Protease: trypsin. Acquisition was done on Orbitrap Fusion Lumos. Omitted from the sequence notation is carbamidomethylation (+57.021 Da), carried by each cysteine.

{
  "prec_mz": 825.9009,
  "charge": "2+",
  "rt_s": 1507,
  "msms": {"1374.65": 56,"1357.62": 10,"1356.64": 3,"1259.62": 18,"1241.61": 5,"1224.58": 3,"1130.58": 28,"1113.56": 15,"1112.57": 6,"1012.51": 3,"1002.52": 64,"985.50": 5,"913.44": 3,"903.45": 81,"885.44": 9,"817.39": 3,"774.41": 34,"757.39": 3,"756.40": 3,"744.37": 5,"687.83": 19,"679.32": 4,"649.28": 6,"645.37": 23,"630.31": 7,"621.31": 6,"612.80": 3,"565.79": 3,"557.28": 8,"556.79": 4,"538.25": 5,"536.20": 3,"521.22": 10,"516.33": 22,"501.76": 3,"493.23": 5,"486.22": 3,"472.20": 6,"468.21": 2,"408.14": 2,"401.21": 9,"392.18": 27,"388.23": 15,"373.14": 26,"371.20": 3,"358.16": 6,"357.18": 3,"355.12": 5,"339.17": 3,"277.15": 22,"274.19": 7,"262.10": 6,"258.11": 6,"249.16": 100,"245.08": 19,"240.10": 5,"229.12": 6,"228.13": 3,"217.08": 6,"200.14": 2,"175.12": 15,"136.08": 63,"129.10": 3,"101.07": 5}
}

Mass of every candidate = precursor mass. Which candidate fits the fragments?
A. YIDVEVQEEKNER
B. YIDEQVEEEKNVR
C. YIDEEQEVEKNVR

Answer: B

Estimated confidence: 99%
Ion assignments: 101.07 = imm. Q | 136.08 = imm. Y | 175.12 = y(1) | 200.14 = internal-QV-CO | 217.08 = internal-DE-CO | 228.13 = internal-QV | 229.12 = internal-ID | 240.10 = internal-EQ-H2O | 245.08 = internal-DE | 249.16 = a(2) | 258.11 = internal-EQ | 274.19 = y(2) | 277.15 = b(2) | 339.17 = internal-EQV-H2O | 355.12 = internal-DEQ-H2O | 357.18 = internal-EQV | 358.16 = internal-IDE | 371.20 = y(3)-NH3 | 373.14 = internal-DEQ | 388.23 = y(3) | 392.18 = b(3) | 472.20 = internal-DEQV | 486.22 = internal-IDEQ | 493.23 = a(4) | 501.76 = y(8)++ | 516.33 = y(4) | 521.22 = b(4) | 556.79 = y(9)-H2O++ | 557.28 = y(9)-NH3++ | 565.79 = y(9)++ | 621.31 = y(10)-H2O++ | 630.31 = y(10)++ | 645.37 = y(5) | 649.28 = b(5) | 679.32 = y(11)-NH3++ | 687.83 = y(11)++ | 744.37 = y(12)++ | 756.40 = y(6)-H2O | 757.39 = y(6)-NH3 | 774.41 = y(6) | 817.39 = p-NH3++ | 885.44 = y(7)-H2O | 903.45 = y(7) | 985.50 = y(8)-NH3 | 1002.52 = y(8) | 1112.57 = y(9)-H2O | 1113.56 = y(9)-NH3 | 1130.58 = y(9) | 1241.61 = y(10)-H2O | 1259.62 = y(10) | 1356.64 = y(11)-H2O | 1357.62 = y(11)-NH3 | 1374.65 = y(11)